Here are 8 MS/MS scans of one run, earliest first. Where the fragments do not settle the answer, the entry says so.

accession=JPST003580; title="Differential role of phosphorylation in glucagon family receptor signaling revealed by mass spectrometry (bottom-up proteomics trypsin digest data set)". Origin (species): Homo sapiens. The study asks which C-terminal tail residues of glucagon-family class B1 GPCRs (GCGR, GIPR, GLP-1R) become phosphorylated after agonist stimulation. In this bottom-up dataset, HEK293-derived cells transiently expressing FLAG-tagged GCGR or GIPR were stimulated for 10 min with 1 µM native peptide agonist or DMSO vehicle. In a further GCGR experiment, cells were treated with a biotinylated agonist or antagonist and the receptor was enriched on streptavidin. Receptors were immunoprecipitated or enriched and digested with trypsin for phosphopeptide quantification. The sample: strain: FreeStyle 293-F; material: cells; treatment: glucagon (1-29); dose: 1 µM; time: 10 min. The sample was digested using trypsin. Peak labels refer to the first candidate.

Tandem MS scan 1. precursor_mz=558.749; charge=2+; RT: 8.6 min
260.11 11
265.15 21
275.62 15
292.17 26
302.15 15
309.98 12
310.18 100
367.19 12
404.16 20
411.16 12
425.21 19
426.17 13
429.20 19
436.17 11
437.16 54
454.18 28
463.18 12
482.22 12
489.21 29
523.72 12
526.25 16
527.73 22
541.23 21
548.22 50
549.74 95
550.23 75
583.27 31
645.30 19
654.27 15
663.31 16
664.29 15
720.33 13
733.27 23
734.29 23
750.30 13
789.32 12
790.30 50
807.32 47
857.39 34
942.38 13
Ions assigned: 310.18 [y2 +YK]; 425.21 [y3 +D]; 526.25 [y4 +T]; 663.31 [y5 +H]; 857.39 [y6 +H[+57.0215]]; 429.20 [y6++]; 260.11 [b2 +QM]; 454.18 [b3 +H[+57.0215]]; 807.32 [b6 +HTD]; 404.16 [b6++]; 292.17 [y2-H2O]; 645.30 [y5-H2O]; 436.17 [b3-H2O]; 437.16 [b3-NH3]; 789.32 [b6-H2O]; 790.30 [b6-NH3]; 549.74 [precursor-H2O++]; 550.23 [precursor-NH3++]; 463.18 [int MH[+57.0215]H]; 548.22 [int H[+57.0215]HTD]
Sequence: QMH[+57.0215]HTDYK (75%)

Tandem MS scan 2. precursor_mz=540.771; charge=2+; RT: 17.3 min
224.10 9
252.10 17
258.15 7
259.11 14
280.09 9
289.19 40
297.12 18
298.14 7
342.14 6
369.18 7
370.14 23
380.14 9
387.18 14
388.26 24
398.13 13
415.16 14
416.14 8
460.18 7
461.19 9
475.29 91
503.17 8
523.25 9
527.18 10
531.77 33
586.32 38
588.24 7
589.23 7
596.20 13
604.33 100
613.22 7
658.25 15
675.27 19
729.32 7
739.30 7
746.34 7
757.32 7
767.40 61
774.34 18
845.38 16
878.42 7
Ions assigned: 289.19 [y3 +AAK]; 388.26 [y4 +V]; 475.29 [y5 +S]; 604.33 [y6 +E]; 767.40 [y7 +Y]; 586.32 [y6-H2O]; 878.42 [y8-NH3]; 297.12 [b2-NH3]; 460.18 [b3-NH3]; 588.24 [b4-H2O]; 675.27 [b5-H2O]; 774.34 [b6-H2O]; 845.38 [b7-H2O]; 531.77 [precursor-H2O++]; 258.15 [int SVA]; 380.14 [int YES]
Sequence: [+57.0215]-QQYESVAAK (65%)

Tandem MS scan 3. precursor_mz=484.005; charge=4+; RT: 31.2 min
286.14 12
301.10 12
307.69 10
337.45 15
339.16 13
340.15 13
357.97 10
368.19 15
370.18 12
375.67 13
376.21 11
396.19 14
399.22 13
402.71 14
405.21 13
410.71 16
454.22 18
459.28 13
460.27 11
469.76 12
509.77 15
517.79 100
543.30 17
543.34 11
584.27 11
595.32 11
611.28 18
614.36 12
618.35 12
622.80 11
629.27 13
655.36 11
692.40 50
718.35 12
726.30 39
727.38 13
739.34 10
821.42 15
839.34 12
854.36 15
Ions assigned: no assignments
Sequence: no peptide assigned

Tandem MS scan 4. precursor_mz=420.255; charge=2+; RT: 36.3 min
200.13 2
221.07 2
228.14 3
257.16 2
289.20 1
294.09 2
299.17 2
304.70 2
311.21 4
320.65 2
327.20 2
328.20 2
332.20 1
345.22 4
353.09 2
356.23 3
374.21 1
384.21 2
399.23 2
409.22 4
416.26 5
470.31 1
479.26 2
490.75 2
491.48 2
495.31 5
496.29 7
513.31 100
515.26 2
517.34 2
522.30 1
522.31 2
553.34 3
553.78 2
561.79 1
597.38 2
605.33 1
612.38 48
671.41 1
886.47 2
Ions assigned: 345.22 [y3 +GIR]; 416.26 [y4 +A]; 513.31 [y5 +P]; 257.16 [y5++]; 612.38 [y6 +V]; 228.14 [b2 +[+57.0215]-GL]; 327.20 [b3 +V]; 328.20 [y3-NH3]; 399.23 [y4-NH3]; 496.29 [y5-NH3]
Sequence: [+57.0215]-GLVPAGIR (40%)

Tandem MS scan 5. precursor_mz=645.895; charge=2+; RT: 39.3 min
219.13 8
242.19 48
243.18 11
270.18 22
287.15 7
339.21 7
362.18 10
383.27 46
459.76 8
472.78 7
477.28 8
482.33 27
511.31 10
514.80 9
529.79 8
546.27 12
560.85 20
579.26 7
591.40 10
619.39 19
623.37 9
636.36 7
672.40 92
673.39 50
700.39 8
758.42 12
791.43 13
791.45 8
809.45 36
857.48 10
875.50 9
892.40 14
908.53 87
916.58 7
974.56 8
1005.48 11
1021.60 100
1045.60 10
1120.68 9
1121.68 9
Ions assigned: 672.40 [y6]; 809.45 [y7 +H]; 908.53 [y8 +V]; 1021.60 [y9 +I]; 511.31 [y9++]; 1120.68 [y10 +V]; 560.85 [y10++]; 270.18 [b2 +[+57.0215]-LV]; 383.27 [b3 +I]; 482.33 [b4 +V]; 619.39 [b5 +H]; 472.78 [b8++ +PEV]; 1045.60 [b9 +T]; 791.45 [y7-H2O]; 242.19 [a2]; 591.40 [a5]; 1121.68 [y10 M+1]
Sequence: [+57.0215]-LVIVHPEVTVK (85%)
Calculated mass: 1289.7707 Da
Matched intensity: 69%

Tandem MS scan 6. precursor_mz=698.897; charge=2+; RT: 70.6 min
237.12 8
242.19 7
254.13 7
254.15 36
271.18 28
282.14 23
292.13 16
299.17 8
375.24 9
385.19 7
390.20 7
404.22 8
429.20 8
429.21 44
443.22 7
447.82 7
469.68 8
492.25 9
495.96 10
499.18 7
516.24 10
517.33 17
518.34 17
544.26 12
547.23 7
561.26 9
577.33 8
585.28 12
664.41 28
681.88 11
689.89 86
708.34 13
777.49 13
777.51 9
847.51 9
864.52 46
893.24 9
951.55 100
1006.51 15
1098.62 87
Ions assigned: 517.33 [y5]; 664.41 [y6 +F]; 777.49 [y7 +L]; 864.52 [y8 +S]; 951.55 [y9 +S]; 1098.62 [y10 +F]; 299.17 [b2 +[+57.0215]-QL]; 242.19 [y2-H2O]; 847.51 [y8-NH3]; 282.14 [b2-NH3]; 429.21 [b3-NH3]; 516.24 [b4-NH3]; 1006.51 [b9-H2O]; 271.18 [a2]; 689.89 [precursor-H2O++]; 292.13 [int FSG]
Sequence: [+57.0215]-QLFSSLFSGILK (30%)

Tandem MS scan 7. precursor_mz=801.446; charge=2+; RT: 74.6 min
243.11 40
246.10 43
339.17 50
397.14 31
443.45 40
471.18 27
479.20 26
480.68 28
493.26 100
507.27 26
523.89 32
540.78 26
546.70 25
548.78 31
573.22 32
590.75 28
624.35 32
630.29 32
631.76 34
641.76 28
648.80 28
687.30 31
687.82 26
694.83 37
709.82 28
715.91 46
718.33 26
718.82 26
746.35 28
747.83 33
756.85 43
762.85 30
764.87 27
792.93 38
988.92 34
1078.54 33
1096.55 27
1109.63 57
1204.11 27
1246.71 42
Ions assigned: 1109.63 [y10]; 1246.71 [y11 +H]; 715.91 [y13++ +AI]; 243.11 [b2 +[+57.0215]-NA]; 493.26 [b4 +IH]; 1096.55 [b10]; 548.78 [b10++]; 339.17 [b3-NH3]; 1078.54 [b10-H2O]; 792.93 [precursor-NH3++]
Sequence: [+57.0215]-NAIHANLFASFVLK (40%)

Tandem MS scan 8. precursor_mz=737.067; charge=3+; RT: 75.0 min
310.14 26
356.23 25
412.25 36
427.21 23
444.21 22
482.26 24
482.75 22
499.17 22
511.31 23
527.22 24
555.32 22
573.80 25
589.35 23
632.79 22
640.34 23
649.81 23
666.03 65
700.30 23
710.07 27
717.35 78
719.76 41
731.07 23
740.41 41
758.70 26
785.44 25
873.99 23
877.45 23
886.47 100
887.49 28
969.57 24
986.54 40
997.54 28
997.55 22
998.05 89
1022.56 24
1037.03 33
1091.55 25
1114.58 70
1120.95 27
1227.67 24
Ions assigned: 511.31 [y4]; 640.34 [y5 +E]; 886.47 [y7 +FV]; 1114.58 [y9 +EV]; 1227.67 [y10 +I]; 997.55 [y17++]; 731.07 [precursor-H2O+++]
Sequence: NTPETVNLIIEVFVEVAH[+57.0215]K (35%)